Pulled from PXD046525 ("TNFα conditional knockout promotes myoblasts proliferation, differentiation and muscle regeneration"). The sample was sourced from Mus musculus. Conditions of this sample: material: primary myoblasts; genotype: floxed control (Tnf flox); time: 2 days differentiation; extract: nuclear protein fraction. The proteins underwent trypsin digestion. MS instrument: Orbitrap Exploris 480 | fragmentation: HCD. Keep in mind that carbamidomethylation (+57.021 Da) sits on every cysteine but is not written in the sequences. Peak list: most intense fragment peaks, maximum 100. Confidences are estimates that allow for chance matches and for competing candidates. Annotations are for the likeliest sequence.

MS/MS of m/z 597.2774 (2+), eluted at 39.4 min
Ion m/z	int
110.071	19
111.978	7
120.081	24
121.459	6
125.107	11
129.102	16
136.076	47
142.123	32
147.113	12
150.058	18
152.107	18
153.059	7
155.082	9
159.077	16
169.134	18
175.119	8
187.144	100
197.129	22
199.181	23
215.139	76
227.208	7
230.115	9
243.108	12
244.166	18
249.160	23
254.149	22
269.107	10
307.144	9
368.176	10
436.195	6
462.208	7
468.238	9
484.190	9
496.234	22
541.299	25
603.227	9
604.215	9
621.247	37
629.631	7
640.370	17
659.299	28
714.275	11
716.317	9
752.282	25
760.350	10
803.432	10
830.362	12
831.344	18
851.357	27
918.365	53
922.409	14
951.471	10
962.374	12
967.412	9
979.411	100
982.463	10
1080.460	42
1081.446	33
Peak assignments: 150.058 -> y1, 484.190 -> y4, 621.247 -> y5, 752.282 -> y6, 851.357 -> y7, 922.409 -> y8, 979.411 -> y9, 1080.460 -> y10, 215.139 -> b2, 604.215 -> y5-NH3, 962.374 -> y9-NH3, 197.129 -> b2-H2O, 254.149 -> b3-H2O, 187.144 -> a2, 244.166 -> a3, 159.077 -> int. TG, 230.115 -> int. TGA, 269.107 -> int. MH, 368.176 -> int. VMH, 110.071 -> immonium H, 136.076 -> immonium Y
Best match: LTGAVMHYGNM (prob. 0.99)
Modifications: none | Intensity explained: 53% | Cleavages seen: 8 of 10 | Observed mass: 1192.540 Da